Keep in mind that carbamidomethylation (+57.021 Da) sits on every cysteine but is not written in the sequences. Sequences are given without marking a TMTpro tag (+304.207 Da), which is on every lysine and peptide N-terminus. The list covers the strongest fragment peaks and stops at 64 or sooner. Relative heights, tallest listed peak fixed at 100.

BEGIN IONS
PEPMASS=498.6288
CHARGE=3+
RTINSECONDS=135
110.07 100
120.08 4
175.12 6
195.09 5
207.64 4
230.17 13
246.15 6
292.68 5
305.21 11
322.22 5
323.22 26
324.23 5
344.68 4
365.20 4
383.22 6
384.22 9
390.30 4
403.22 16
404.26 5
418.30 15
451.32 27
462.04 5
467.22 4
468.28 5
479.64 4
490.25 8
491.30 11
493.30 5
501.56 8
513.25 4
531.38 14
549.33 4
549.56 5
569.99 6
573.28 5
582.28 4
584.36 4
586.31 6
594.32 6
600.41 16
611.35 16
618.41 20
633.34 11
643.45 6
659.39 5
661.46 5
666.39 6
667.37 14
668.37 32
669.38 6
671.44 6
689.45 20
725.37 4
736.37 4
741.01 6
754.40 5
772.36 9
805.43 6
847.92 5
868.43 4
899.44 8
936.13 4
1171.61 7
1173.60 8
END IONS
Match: IISAHGCK, probability 0.99
Mods: only the fixed ones
Molecular formula: C53[13C]14H114N14[15N]4O17S
Precursor mass error: -2.4 ppm
Bond coverage: 7 of 7
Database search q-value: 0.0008
Stretches of unproven order: none
Ion assignments: 110.07 is Imm-H, 195.09 is int(HG), 305.21 is intact tag, 390.30 is a(1)+, 403.22 is y(4)++, 418.30 is b(1)+, 451.32 is y(1)+, 531.38 is b(2)+, 594.32 is y(2)-NH3+, 600.41 is b(3)-H2O+, 611.35 is y(2)+, 618.41 is b(3)+, 668.37 is y(3)+, 671.44 is b(4)-H2O+, 689.45 is b(4)+, 805.43 is y(4)+

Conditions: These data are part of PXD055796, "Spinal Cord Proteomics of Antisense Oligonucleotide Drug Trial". Sample source (organism): Homo sapiens. Sample conditions: run type: fraction series; material: spinal cord tissue; extract: high-pH reversed-phase peptide fraction; fraction: 24. Digestion of the proteins employed trypsin. The peptide ions were fragmented by HCD; the mass spectrometer was Orbitrap Astral.